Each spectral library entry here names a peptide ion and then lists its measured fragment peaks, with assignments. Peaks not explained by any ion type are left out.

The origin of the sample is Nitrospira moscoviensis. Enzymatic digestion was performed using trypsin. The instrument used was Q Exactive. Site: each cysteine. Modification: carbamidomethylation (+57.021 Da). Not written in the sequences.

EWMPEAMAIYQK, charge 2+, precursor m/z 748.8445
    104.053 56% = immonium M
    129.102 18% = y_1-H2O
    130.086 9% = y_1-NH3
    136.075 23% = immonium Y
    147.112 25% = y_1
    159.091 39% = immonium W
    257.159 13% = y_2-H2O
    258.143 18% = y_2-NH3
    275.169 11% = y_2
    288.133 100% = a_2
    316.127 68% = b_2
    358.140 7% = int. MPE
    387.204 12% = int. AMAI
    429.175 24% = int. MPEA
    438.232 48% = y_3
    500.216 49% = int. PEAMA
    525.764 19% = y_9++
    551.315 14% = y_4
    613.300 31% = int. PEAMAI
    622.347 21% = y_5
    753.383 13% = y_6
    824.424 27% = y_7
    1050.518 57% = y_9
Confidence: 0.99

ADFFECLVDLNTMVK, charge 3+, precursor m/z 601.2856
    129.102 53% = y_1-H2O
    130.085 27% = y_1-NH3
    133.042 30% = immonium C(cam)
    147.112 46% = y_1
    159.075 30% = a_2
    187.070 28% = b_2
    246.179 35% = y_2
    334.138 51% = b_3
    347.137 16% = int. NTM
    377.220 24% = y_3
    385.151 13% = int. ECL-H2O
    403.161 16% = int. ECL
    424.186 10% = int. FFE
    437.149 21% = int. FEC
    444.207 51% = int. DLNT
    478.267 30% = y_4
    592.308 41% = y_5
    610.252 24% = b_5
    705.394 34% = y_6
    820.419 100% = y_7
    919.487 44% = y_8
    1032.563 12% = y_9
Confidence: 0.99

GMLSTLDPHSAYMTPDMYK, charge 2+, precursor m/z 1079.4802
    189.068 36% = b_2
    189.085 19% = int. ST
    213.085 26% = int. DP
    235.118 66% = int. PH
    295.112 17% = int. YM
    302.152 42% = b_3
    310.176 48% = y_2
    344.127 31% = int. PDM
    441.216 46% = y_3
    653.294 100% = y_5
    672.283 23% = y_11++
    687.293 23% = int. PHSAYM
    754.336 26% = y_6
    885.384 30% = y_7
    1206.506 38% = y_10
    1440.621 39% = y_12
    1441.628 44% = y_12 isotope
Confidence: 0.99